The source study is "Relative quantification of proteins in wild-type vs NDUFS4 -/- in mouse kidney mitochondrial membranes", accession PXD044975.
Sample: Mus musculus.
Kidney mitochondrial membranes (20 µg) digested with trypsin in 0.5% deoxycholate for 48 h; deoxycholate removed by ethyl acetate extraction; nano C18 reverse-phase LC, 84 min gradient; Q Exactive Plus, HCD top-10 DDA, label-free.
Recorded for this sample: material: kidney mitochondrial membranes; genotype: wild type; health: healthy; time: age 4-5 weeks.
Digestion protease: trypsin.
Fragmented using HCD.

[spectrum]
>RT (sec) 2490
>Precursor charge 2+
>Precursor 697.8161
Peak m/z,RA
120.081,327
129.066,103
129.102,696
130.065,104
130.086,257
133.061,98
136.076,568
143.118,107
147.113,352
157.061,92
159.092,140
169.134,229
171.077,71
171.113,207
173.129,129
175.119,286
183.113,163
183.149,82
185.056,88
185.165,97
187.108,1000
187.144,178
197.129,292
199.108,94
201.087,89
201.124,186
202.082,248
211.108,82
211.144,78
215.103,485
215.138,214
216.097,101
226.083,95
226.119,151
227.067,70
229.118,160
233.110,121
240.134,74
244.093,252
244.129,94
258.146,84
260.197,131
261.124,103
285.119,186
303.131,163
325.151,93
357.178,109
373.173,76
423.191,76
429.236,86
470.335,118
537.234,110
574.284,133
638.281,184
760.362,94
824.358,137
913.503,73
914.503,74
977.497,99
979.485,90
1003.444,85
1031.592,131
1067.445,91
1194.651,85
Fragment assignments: 187.108 (a2) | 129.102 (y1-H2O) | 215.103 (b2) | 147.113 (y1) | 130.086 (y1-NH3) | 638.281 (y5) | 159.092 (imm. W) | 824.358 (y6) | 574.284 (y5-CH4SO) | 537.234 (y4) | 357.178 (int(LDQ)) | 760.362 (y6-CH4SO) | 1067.445 (y8) | 1003.444 (y8-CH4SO) | 258.146 (y2-H2O) | 423.191 (y3)
Sequence: DVLDQWTNM(ox)EK - very strong
Monoisotopic mass: 1393.6184 Da
Precursor error: -0.5 ppm
Intensity explained: 37%
Backbone bonds with an ion: 7 of 10
Species: Mus musculus
Neutral mass: 1393.618 Da
Stretches of unproven order: D1-V2, D4-Q5, M9-E10